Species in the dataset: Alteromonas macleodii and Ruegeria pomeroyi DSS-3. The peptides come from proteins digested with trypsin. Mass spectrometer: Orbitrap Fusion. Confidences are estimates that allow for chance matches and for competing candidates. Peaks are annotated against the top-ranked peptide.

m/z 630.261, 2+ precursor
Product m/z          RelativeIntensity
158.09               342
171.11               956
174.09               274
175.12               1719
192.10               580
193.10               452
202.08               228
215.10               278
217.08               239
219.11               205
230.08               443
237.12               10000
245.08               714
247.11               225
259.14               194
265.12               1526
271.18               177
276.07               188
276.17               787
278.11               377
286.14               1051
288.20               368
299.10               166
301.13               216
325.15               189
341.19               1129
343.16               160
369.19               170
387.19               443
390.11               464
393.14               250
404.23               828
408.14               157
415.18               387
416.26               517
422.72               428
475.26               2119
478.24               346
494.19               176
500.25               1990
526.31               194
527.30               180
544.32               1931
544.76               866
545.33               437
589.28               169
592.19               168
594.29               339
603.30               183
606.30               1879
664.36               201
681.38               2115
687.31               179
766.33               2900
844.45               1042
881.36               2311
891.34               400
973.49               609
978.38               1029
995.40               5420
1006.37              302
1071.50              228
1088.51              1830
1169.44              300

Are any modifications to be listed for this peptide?
Yes, list carbamidomethylation on C5.

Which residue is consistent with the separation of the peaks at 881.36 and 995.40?
With a residue mass of 114.04, asparagine (N) matches the gap of 114.04.

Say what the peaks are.
y1 +R: 175.12
y2 +T: 276.17
y3 +Q: 404.23
y4 +A: 475.26
y5 +M: 606.30
y6 +C(+57.02): 766.33
y7 +D: 881.36
y8 +N: 995.40
b2 +TY: 265.12
b4 +ND: 494.19
y1-NH3: 158.09
y2-NH3: 259.14
y3-NH3: 387.19
y5-NH3: 589.28
y8-NH3: 978.38
b2-H2O: 247.11
a2: 237.12
int. ND-CO: 202.08
int. ND: 230.08
int. DC(+57.02): 276.07
int. YN: 278.11
int. NDC(+57.02): 390.11
int. YND: 393.14

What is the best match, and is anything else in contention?
TYNDC(+57.02)MAQTR
Probability correct: 0.99
Lower-ranked matches: none close
Likely interfering peptide: AVDEYHQQLR, charge 2, m/z 629.81; its peaks: b2 171.11, b3 286.14, y2 288.20, b4 415.18, y3 416.26, y4 544.32, y5 681.38, y6 844.45, y7 973.49, y8 1088.51